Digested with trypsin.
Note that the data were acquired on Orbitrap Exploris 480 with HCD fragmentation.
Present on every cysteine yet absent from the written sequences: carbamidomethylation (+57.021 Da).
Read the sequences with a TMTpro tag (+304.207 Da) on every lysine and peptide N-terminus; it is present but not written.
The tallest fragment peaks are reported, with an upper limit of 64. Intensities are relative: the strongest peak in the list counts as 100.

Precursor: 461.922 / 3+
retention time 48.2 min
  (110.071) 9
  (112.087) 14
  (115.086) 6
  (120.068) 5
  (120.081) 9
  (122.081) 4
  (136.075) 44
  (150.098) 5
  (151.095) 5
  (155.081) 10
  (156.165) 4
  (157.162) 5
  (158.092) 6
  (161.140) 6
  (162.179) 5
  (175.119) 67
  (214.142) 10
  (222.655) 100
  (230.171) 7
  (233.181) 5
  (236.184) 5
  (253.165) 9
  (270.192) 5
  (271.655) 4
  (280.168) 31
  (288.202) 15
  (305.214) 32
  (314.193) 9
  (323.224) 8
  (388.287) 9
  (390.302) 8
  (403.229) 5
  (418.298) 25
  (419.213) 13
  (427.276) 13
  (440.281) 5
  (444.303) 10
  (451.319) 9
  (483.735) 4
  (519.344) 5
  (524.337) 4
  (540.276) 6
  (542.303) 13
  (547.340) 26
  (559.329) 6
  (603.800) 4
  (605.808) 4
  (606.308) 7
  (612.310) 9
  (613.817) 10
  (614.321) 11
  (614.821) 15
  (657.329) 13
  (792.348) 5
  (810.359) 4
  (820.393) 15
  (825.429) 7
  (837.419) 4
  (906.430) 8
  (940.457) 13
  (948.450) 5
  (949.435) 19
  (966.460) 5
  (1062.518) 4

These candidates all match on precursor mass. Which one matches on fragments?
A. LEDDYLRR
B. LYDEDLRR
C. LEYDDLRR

Answer: C
Match counts for b and y ions: 10 for A, 10 for B and 13 for C.

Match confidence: high, 99%
Annotated peaks: 222.655 is y3^2+ | 175.119 is y1 | 136.075 is Y immonium | 305.214 is tag ion | 280.168 is y4^2+ | 547.340 is b2 | 418.298 is b1 | 949.435 is y7-17 | 820.393 is y6-17 | 112.087 is R-17 immonium | 657.329 is y5-17 | 940.457 is b5 | 419.213 is y6^2+ | 427.276 is y3-17 | 542.303 is y4-17 | 444.303 is y3 | 214.142 is y3-17^2+ | 314.193 is y2-17 | 390.302 is a1 | 825.429 is b4 | 158.092 is y1-17 | 559.329 is y4 | 948.450 is y7-18 | 519.344 is a2 | 270.192 is internal-LR | 966.460 is y7 | 483.735 is y7^2+ | 271.655 is y4-17^2+ | 837.419 is y6